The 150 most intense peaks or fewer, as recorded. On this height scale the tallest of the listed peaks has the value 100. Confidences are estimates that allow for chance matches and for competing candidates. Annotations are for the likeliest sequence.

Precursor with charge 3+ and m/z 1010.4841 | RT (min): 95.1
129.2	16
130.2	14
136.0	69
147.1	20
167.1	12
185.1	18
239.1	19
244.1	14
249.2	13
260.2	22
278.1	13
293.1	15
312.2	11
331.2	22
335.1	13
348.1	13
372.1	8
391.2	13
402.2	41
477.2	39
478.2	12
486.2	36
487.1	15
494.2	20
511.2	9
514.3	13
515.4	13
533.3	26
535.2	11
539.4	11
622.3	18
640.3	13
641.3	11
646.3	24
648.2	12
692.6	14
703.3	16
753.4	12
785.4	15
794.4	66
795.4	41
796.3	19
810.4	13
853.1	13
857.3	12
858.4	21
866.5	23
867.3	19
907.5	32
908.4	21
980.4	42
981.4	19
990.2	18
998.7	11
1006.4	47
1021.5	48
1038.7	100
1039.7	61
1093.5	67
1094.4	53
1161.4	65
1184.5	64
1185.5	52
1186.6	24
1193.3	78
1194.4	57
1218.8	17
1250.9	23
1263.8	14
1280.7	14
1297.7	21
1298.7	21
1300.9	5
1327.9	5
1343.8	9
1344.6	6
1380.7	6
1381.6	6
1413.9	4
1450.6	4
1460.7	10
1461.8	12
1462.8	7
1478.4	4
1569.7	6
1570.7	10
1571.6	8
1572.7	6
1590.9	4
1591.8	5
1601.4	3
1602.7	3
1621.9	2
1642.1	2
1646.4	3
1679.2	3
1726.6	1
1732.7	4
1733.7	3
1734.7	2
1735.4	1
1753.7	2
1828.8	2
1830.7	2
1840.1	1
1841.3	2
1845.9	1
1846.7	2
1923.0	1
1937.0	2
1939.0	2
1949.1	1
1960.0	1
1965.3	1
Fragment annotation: 136.0 (immonium Y) | 147.1 (y1) | 239.1 (b2) | 260.2 (y2) | 331.2 (y3) | 402.2 (b3) | 494.2 (y4) | 511.2 (y9 2+) | 533.3 (b4) | 622.3 (y5) | 646.3 (b5) | 703.3 (b6) | 785.4 (b13 2+) | 794.4 (y7) | 866.5 (b7) | 907.5 (y8) | 908.4 (y8 13C) | 980.4 (b8) | 981.4 (b8 13C) | 1021.5 (y9) | 1093.5 (b9) | 1094.4 (b9 13C) | 1184.5 (y10) | 1185.5 (y10 13C) | 1280.7 (y11-NH3) | 1297.7 (y11) | 1298.7 (y11 13C) | 1460.7 (y12) | 1569.7 (b13) | 1732.7 (b14) | 1733.7 (b14 13C) | 1845.9 (b15) | 1937.0 (y16)
What it could be:
* THYMIGYNLPSYEYLYNLGDQYALK: 99%
Modified residues: none
Formula: C142H201N31O41S
Monoisotopic mass: 3028.4317 Da
Share of listed intensity explained: 43%
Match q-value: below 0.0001
Precursor neutral mass: 3028.430 Da
Order not shown by the fragments: T1-H2, P10-E13, G19-D20

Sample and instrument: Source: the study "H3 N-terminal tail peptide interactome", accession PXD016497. The sample comes from Xenopus laevis. The digesting enzyme was trypsin. Tandem mass spectra were obtained on Orbitrap Fusion by means of HCD fragmentation. Low-resolution MS/MS; allow 0.5 m/z on fragment masses.